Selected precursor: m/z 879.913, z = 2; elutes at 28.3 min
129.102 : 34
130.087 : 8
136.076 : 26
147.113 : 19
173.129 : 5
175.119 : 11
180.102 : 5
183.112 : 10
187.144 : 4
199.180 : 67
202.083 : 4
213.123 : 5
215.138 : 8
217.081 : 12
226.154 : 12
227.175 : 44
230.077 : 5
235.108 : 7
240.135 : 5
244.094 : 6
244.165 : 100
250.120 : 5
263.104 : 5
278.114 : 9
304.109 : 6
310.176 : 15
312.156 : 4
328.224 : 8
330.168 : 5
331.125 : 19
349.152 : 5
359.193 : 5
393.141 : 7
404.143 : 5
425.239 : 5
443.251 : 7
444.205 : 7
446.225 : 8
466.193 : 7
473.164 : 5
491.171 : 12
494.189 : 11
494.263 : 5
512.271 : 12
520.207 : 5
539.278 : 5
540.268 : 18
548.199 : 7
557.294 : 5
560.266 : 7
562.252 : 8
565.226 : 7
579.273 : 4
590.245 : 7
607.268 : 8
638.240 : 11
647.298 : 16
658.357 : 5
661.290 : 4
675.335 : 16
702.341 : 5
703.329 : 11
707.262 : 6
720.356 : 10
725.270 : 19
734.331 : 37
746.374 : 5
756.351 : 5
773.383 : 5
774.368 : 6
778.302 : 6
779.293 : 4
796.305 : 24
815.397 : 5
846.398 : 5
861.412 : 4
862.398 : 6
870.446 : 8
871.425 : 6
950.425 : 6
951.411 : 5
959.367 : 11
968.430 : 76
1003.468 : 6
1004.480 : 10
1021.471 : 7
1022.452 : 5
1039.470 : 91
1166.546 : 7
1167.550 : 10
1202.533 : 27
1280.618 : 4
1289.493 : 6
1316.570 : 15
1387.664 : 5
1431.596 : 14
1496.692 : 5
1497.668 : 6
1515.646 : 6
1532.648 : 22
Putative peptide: LLTDNYASFSSNSDPK 0.99
Mods: none | Formula: C76H115N19O29 | Theoretical neutral mass: 1757.8108 Da | Share of listed intensity explained: 69% | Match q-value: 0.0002 | Order taken from the database: S8-F9
Annotation:
* 147.11 = y1
* 244.17 = y2
* 359.19 = y3
* 446.23 = y4
* 560.27 = y5
* 647.30 = y6
* 734.33 = y7
* 968.43 = y9
* 1039.47 = y10
* 1202.53 = y11
* 1316.57 = y12
* 1431.60 = y13
* 1532.65 = y14
* 227.18 = b2
* 328.22 = b3
* 443.25 = b4
* 557.29 = b5
* 720.36 = b6
* 1515.65 = b14
* 129.10 = y1-H2O
* 130.09 = y1-NH3
* 226.15 = y2-H2O
* 950.43 = y9-H2O
* 951.41 = y9-NH3
* 425.24 = b4-H2O
* 539.28 = b5-H2O
* 540.27 = b5-NH3
* 702.34 = b6-H2O
* 703.33 = b6-NH3
* 773.38 = b7-H2O
* 774.37 = b7-NH3
* 199.18 = a2
* 187.14 = LT-CO internal
* 202.08 = SN internal
* 215.14 = LT internal
* 217.08 = TD internal
* 230.08 = DN internal
* 235.11 = YA internal
* 250.12 = NY-CO internal
* 278.11 = NY internal
* 312.16 = LTD-H2O internal
* 330.17 = LTD internal
* 331.13 = TDN internal
* 349.15 = NYA internal
* 393.14 = DNY internal
* 404.14 = SNSD internal
* 444.21 = LTDN internal
* 494.19 = TDNY internal
* 136.08 = imm Y

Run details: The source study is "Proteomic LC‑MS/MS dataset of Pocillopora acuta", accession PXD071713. Material from Pocillopora acuta was analysed. Conditions of this sample: material: whole larvae (pool of 10); time: stage 4 settler. Protein digestion was performed with trypsin. Measured on Q Exactive HF (HCD).